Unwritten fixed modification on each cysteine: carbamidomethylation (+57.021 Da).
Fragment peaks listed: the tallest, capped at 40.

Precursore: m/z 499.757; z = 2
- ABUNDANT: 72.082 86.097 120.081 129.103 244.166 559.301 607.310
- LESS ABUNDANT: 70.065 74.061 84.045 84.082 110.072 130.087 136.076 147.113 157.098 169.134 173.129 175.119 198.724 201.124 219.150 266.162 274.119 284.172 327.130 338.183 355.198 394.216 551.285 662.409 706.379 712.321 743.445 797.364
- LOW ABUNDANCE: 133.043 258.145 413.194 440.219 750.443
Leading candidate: [-17.0265]-QNTLFQHK
Confidence in the match: likely
Not ruled out: GSFVYAEPK picked at isotope +1 - long shot
More than one peptide fits the precursor and some of the fragments.
Measured neutral mass: 997.499 Da
Peak labels, taking the likeliest candidate: 74.061: immonium T, 84.045: a1, 84.082: immonium K-NH3, 86.097: immonium L/I, 110.072: immonium H, 120.081: immonium F, 129.103: y1-H2O, 130.087: y1-NH3, 147.113: y1, 266.162: y2-H2O, 284.172: y2, 327.130: b3, 413.194: int. FQH, 440.219: b4, 559.301: y4

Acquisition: Recorded for this sample: organism: Treponema phagedenis; material: cell pellet. Peptides were produced with trypsin as the protease. Spectra were acquired on Q Exactive.